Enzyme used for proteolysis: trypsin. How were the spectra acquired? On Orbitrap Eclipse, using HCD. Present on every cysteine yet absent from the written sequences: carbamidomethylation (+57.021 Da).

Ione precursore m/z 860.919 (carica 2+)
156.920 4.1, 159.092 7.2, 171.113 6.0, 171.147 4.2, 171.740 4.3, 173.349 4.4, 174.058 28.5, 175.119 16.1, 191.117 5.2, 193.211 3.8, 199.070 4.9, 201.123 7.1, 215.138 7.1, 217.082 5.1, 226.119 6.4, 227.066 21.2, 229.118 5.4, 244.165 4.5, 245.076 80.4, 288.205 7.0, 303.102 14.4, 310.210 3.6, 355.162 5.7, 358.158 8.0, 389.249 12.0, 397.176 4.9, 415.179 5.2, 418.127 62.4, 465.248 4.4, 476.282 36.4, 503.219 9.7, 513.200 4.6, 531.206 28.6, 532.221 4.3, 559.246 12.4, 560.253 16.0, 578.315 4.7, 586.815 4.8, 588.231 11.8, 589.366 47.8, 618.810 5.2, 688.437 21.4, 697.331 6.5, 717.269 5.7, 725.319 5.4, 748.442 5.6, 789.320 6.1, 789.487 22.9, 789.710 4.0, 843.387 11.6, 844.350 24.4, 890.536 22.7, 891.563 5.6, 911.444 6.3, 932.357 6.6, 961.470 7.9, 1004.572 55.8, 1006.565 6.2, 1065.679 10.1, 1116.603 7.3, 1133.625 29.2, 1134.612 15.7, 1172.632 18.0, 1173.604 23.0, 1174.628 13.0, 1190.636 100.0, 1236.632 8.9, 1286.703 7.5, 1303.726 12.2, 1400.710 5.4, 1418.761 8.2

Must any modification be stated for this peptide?
Yes. To report: acetylation on the N-terminus.

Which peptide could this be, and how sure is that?
(+42.01)-MEDLGENTTVLSTLR
Confidence in the match: 0.99
Alternatives: none

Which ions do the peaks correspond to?
171.11 [internal LG], 174.06 [b1], 175.12 [y1], 201.12 [internal TV], 215.14 [internal TL], 217.08 [internal ED-CO], 227.07 [internal ED-H2O], 229.12 [internal DL], 245.08 [internal ED], 288.21 [y2], 303.10 [b2], 358.16 [internal EDL], 389.25 [y3], 415.18 [internal EDLG], 418.13 [b3], 476.28 [y4], 503.22 [a4], 513.20 [b4-H2O], 531.21 [b4], 586.82 [y11-H2O^2+], 588.23 [b5], 589.37 [y5], 688.44 [y6], 717.27 [b6], 789.49 [y7], 890.54 [y8], 932.36 [b8], 1004.57 [y9], 1116.60 [y10-NH3], 1133.63 [y10], 1172.63 [y11-H2O], 1173.60 [y11-NH3], 1190.64 [y11], 1286.70 [y12-NH3], 1303.73 [y12], 1400.71 [y13-H2O], 1418.76 [y13]